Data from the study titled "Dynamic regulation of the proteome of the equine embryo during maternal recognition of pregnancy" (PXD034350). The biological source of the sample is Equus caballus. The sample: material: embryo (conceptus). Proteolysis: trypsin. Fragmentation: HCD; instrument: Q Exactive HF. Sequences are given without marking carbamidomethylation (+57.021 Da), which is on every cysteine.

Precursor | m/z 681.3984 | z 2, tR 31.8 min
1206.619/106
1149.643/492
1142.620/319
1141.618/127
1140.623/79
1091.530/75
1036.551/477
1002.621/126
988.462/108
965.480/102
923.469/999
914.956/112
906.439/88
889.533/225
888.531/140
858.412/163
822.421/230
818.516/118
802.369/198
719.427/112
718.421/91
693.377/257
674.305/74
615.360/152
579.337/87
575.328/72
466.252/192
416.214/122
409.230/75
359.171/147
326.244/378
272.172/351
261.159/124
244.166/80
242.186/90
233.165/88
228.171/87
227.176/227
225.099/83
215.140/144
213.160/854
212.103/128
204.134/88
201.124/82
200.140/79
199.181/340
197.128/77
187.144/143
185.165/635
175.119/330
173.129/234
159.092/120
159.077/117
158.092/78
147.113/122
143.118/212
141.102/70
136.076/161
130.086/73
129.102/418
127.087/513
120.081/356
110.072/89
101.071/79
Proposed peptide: VILITENLGHPR - high
PTMs: none | Error: -0.3 ppm | Intensity explained: 52% | Cleavages seen: 10 of 11 | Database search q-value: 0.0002 | Species: Equus caballus | Precursor neutral mass: 1360.782 Da
Peak annotations: 175.119 (y1+ +R), 272.172 (y2+ +P), 409.230 (y3+ +H), 466.252 (y4+ +G), 579.337 (y5+ +L), 693.377 (y6+ +N), 822.421 (y7+ +E), 923.469 (y8+ +T), 1036.551 (y9+ +I), 1149.643 (y10+ +L), 575.328 (y10++), 213.160 (b2+ +VI), 326.244 (b3+ +L), 158.092 (y1-NH3+), 906.439 (y8-NH3+), 185.165 (a2+), 187.144 (IT-CO internal), 197.128 (IT-H2O internal), 199.181 (IL-CO internal), 215.140 (IT internal), 227.176 (IL internal), 110.072 (imm. H)